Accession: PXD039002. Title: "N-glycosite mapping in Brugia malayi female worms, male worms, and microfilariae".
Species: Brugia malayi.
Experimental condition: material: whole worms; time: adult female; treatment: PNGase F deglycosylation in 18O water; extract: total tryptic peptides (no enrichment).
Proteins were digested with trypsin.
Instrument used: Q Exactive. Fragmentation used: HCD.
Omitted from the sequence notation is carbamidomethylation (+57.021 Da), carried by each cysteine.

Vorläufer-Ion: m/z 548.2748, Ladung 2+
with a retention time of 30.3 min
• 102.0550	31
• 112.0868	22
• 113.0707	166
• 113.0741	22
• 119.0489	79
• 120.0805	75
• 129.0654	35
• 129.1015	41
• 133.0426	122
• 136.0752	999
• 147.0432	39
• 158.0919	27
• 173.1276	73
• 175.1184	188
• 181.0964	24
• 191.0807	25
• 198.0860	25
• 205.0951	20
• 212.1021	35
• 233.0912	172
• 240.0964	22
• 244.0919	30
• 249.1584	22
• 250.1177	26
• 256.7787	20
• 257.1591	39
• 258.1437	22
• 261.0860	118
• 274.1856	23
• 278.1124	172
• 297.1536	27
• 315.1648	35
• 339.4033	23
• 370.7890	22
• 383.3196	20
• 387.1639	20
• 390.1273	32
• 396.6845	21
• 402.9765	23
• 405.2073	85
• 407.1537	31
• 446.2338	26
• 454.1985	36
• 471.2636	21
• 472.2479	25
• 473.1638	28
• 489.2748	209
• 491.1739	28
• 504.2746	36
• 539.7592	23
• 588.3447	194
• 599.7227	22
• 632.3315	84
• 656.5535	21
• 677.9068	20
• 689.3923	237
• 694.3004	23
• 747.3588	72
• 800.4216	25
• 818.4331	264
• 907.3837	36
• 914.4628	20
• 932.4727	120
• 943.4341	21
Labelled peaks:
y1 +R: 175.1184
y2 +V: 274.1856
y4 +NT: 489.2748
y5 +V: 588.3447
y6 +T: 689.3923
y7 +E: 818.4331
y8 +N: 932.4727
b2 +YN: 278.1124
b3 +E: 407.1537
y1-NH3: 158.0919
y2-NH3: 257.1591
y4-H2O: 471.2636
y4-NH3: 472.2479
y7-H2O: 800.4216
y8-H2O: 914.4628
b2-NH3: 261.0860
b3-NH3: 390.1273
b4-NH3: 491.1739
a2: 250.1177
precursor-NH3^2+: 539.7592
NE internal: 244.0919
TVN-H2O internal: 297.1536
TVN internal: 315.1648
imm E: 102.0550
imm R-NH3: 112.0868
imm Y: 136.0752
Putative IDs:
#1 YNETVNTVR, very strong
PTMs: none; Chemical formula: C46H74N14O17; Theoretical neutral mass: 1094.5356 Da; Intensity explained: 64%; Bonds covered: 7 of 8; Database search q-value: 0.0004; Observed mass: 1094.535 Da